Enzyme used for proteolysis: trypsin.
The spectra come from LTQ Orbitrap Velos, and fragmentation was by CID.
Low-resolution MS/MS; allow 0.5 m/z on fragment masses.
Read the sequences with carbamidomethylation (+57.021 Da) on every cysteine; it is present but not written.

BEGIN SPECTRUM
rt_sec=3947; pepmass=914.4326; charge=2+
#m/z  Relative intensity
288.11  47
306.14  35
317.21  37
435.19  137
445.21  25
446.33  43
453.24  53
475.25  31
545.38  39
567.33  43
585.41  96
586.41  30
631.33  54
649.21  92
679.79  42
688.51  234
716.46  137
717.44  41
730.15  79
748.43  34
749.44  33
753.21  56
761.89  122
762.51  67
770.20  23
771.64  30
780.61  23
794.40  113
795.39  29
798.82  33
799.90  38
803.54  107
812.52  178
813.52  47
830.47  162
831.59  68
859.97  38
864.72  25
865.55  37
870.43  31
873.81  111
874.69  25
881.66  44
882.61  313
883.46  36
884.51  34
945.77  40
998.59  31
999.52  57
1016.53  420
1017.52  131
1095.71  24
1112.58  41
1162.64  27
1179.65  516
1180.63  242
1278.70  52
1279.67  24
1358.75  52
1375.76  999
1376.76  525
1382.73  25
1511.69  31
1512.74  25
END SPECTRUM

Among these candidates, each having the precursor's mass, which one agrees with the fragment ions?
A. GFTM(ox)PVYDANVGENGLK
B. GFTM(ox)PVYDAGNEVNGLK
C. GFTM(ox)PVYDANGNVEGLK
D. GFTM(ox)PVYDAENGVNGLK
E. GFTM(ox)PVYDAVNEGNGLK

C
b and y ions matched in the spectrum: 16 for A, 14 for B, 19 for C, 14 for D and 14 for E.

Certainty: confident
Ion assignments: 1375.76 -> y13, 1376.76 -> y13 isotope, 1179.65 -> y11, 1016.53 -> y10, 1180.63 -> y11 isotope, 688.51 -> y13++, 812.52 -> b7 or y8-H2O, 830.47 -> y8, 716.46 -> y7, 435.19 -> b4-H2O, 1017.52 -> y10 isotope, 761.89 -> y14++, 794.40 -> b7-H2O, 803.54 -> y15-H2O++, 649.21 -> b6, 831.59 -> y8 isotope, 999.52 -> y10-NH3, 631.33 -> b6-H2O, 453.24 -> b4, 1278.70 -> y12, 1358.75 -> y13-NH3, 288.11 -> b3-H2O, 446.33 -> y4, 1112.58 -> b10, 717.44 -> y7 isotope, 545.38 -> y5, 317.21 -> y3, 306.14 -> b3, 1511.69 -> b14, 1162.64 -> y11-NH3, 1382.73 -> b13, 1512.74 -> b14 isotope, 1279.67 -> y12 isotope